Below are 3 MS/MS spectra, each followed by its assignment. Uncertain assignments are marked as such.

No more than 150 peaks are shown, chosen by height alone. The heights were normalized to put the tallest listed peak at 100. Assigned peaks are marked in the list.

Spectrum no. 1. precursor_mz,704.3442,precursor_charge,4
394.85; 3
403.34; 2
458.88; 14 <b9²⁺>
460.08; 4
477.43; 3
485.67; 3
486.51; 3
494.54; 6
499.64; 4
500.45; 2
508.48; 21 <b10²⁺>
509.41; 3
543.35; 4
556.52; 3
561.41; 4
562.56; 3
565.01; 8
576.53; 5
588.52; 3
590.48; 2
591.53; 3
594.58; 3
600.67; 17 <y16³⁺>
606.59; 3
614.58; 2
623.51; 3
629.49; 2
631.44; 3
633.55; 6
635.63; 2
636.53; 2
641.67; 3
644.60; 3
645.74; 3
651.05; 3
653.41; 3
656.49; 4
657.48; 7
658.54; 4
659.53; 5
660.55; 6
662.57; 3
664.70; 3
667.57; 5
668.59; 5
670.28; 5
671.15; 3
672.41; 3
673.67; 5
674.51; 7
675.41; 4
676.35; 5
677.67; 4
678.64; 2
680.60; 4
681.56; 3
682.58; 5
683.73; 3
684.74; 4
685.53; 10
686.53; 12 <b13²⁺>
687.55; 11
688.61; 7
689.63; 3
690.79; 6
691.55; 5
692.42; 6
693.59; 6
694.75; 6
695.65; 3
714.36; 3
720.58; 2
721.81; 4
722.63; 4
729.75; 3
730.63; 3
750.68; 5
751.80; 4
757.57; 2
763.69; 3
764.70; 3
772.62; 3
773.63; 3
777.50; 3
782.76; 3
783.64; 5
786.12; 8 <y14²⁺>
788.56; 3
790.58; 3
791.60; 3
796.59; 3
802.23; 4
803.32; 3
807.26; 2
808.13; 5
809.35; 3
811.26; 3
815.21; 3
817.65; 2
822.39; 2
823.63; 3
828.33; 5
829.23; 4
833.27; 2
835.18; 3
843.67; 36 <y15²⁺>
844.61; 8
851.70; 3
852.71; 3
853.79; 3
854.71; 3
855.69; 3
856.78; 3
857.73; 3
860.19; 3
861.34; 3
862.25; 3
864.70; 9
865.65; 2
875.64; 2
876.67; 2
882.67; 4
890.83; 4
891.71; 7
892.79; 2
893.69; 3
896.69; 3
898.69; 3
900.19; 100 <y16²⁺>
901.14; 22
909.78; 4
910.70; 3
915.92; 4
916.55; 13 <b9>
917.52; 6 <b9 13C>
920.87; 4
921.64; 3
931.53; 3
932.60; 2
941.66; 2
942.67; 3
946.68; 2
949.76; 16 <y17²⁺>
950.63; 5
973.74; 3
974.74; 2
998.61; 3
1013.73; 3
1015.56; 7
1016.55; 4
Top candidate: LGAM[+15.9949]ATINQVIDQETAQLVAEEMGHK as its M+1 isotope, probability 70% / LGAM[+15.9949]ATINQVIDQ[+0.9840]ETAQLVAEEMGHK, probability 10%
A deamidated peptide is hard to tell from a heavier isotope of the unmodified one.

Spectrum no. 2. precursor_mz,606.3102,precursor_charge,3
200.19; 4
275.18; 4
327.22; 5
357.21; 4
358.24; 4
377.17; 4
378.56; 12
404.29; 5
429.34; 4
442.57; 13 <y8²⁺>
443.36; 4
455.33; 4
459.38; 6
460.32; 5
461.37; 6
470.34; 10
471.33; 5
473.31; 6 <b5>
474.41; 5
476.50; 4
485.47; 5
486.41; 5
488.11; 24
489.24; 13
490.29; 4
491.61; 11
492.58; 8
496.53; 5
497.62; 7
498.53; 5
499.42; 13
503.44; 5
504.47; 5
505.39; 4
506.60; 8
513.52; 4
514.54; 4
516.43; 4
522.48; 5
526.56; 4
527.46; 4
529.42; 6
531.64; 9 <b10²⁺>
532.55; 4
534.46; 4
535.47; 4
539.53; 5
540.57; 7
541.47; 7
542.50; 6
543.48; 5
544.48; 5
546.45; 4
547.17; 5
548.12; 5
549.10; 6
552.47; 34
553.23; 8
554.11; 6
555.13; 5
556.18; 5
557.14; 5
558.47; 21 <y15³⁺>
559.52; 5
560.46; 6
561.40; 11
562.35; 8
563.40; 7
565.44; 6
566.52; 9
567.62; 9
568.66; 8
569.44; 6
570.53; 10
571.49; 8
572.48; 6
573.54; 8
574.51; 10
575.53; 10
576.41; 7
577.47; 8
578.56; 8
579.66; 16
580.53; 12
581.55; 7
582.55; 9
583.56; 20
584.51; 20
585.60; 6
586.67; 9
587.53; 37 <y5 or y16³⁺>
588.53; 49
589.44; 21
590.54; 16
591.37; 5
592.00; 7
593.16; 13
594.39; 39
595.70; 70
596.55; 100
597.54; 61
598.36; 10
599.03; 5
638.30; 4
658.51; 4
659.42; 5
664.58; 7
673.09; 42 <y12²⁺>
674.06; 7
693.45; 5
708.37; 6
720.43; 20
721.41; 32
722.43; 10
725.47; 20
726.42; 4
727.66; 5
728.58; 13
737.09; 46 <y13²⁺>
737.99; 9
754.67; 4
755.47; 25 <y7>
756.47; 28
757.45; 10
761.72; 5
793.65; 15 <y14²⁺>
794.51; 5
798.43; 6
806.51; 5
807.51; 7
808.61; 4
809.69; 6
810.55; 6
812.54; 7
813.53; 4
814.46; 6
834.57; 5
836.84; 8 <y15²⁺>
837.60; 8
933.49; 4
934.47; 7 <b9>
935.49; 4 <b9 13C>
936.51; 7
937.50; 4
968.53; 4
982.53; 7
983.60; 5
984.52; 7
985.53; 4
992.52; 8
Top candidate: GSSLQQ[+0.9840]GFQKPAQAVNR, probability 30% / GSSLQQGFQ[+0.9840]KPAQAVNR, probability 25% / GSSLQQGFQKPAQAVN[+0.9840]R, probability 25% / GSSLQQGFQKPAQ[+0.9840]AVNR, probability 15%
Positional isomers that this scan does not fully resolve.

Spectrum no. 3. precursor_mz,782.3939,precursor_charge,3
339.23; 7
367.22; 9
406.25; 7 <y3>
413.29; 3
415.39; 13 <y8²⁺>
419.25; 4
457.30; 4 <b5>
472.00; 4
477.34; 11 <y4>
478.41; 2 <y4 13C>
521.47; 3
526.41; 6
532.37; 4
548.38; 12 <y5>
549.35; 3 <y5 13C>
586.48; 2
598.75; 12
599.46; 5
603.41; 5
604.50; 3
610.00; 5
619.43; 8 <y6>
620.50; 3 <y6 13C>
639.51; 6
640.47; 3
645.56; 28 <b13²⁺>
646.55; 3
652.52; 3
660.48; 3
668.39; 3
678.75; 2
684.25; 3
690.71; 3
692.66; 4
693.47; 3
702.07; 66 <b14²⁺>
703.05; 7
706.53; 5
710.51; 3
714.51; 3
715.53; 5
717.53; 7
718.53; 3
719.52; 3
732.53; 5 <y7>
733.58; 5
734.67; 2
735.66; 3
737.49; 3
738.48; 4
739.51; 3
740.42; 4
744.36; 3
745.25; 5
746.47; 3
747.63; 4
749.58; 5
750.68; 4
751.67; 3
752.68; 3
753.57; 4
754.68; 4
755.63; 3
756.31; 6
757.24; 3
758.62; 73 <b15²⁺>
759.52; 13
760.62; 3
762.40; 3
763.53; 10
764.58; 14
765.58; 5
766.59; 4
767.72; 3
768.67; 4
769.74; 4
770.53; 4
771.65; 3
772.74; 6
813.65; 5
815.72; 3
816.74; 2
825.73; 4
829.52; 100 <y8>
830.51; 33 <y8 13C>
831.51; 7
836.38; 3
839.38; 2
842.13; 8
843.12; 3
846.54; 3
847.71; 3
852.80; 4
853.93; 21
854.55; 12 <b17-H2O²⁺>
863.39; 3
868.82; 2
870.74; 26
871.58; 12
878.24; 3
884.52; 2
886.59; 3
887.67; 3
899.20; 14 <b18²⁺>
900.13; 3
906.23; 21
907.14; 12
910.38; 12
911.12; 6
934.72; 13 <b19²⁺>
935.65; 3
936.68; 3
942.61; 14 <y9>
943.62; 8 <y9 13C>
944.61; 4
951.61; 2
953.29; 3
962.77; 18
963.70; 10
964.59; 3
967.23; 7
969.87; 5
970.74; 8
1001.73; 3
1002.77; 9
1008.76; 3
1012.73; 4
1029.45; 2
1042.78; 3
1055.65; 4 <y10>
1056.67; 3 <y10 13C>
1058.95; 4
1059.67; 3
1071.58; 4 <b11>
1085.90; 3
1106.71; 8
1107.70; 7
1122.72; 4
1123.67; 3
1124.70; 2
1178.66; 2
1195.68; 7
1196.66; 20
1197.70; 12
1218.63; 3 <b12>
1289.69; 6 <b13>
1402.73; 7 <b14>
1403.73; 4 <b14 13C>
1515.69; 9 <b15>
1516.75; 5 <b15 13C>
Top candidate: NTAGLDEDALAFALLPLAAAC[+57.0215]AR as its M+1 isotope, probability 60% / NATGLDEDALAFALLPLAAAC[+57.0215]AR as its M+1 isotope, probability 25%

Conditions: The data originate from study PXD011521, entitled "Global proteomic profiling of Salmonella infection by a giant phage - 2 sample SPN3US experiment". Cells pelleted and boiled in SDS buffer; SDS-PAGE with six gel slices per lane; TCEP reduction, iodoacetamide alkylation, trypsin digestion; label-free HPLC-ESI-MS/MS on an LTQ Orbitrap Velos Pro. Protein digestion was performed with trypsin. These spectra were measured on LTQ Orbitrap Velos. Low-resolution MS/MS; allow 0.5 m/z on fragment masses.